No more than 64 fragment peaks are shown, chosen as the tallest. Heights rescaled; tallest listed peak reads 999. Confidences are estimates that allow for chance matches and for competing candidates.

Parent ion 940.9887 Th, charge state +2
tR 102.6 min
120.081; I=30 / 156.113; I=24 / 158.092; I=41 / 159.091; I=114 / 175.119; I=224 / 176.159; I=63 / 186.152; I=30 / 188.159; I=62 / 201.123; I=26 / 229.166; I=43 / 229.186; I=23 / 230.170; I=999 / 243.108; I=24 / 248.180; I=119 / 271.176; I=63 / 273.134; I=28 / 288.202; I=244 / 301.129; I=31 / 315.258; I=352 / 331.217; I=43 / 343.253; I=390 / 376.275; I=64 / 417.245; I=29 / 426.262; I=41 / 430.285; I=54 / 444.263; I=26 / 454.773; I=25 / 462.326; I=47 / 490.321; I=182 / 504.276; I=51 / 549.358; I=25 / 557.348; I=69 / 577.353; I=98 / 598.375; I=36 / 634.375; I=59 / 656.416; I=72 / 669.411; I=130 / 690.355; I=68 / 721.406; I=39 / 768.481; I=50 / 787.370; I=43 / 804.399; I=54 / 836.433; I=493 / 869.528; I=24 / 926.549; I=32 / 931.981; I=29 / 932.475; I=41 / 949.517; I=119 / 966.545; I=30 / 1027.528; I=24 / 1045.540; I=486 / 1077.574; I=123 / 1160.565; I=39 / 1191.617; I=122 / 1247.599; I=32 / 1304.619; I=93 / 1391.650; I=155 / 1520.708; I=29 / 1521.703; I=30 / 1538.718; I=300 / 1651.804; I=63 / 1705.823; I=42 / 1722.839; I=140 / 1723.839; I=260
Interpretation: (+229.16)-IFSGSDLQNWSELR
Estimated probability: 99%
PTMs: a TMT 6/10/11-plex tag on the N-terminus
Formula: C81[13C]4H130N21[15N]O26
Precursor error: -0.1 ppm
Bonds covered: 13 of 13
Protein's organism: Drosophila melanogaster
Measured neutral mass: 1879.963 Da
Order not fixed by the main ion series: none
Annotation: y1 at 175.119; y2 at 288.202; y3 at 417.245; y4 at 504.276; y5 at 690.355; y6 at 804.399; y8 at 1045.540; y9 at 1160.565; y10 at 1247.599; y11 at 1304.619; y12 at 1391.650; y13 at 1538.718; b1 at 343.253; b2 at 490.321; b3 at 577.353; b4 at 634.375; b5 at 721.406; b6 at 836.433; b7 at 949.517; b8 at 1077.574; b9 at 1191.617; y1-NH3 at 158.092; y2-NH3 at 271.176; y6-NH3 at 787.370; y8-H2O at 1027.528; y13-H2O at 1520.708; y13-NH3 at 1521.703; a1 at 315.258; a2 at 462.326; a3 at 549.358; prec-H2O++ at 931.981; int. QN at 243.108; int. NW-CO at 273.134; int. NW at 301.129; imm(F) at 120.081; imm(W) at 159.091; intact tag at 230.170; prec-H2O++ iso1 at 932.475

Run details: The sample was obtained from Drosophila melanogaster. Sample details: run type: fraction series; strain: w1118; material: thorax (skeletal muscle), male; mixed conditions: age 1 week and 8 weeks; fraction: 2. Protease for the digest: trypsin. Acquisition details: instrument Orbitrap Fusion, fragmentation HCD.